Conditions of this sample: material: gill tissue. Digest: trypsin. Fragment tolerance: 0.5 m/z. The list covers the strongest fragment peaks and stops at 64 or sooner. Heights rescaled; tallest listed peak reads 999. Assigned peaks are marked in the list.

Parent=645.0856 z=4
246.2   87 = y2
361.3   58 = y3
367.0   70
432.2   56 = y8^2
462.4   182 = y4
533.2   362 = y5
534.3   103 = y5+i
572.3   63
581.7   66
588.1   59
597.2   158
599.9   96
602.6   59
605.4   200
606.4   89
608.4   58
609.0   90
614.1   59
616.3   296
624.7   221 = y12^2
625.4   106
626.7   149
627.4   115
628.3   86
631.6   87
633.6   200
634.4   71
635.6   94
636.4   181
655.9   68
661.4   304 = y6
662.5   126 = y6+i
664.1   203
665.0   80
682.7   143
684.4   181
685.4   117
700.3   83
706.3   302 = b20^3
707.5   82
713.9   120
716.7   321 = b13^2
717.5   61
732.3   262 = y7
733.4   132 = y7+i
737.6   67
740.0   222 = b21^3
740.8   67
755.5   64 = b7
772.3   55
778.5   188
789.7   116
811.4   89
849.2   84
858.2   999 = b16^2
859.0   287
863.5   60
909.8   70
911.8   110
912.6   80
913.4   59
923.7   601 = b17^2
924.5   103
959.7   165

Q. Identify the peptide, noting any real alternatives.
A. EKDVVALPILHDTPGEMAQATDVK
Confidence in the match: 99%
Not ruled out: none

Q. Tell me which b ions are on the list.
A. b7, b13, b16, b17, b20 and b21.

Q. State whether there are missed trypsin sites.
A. Missed sites: 1, after K2.

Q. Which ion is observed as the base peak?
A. m/z 858.2: b16^2, the first 16 residues (EKDVVALPILHDTPGE), charge 2+.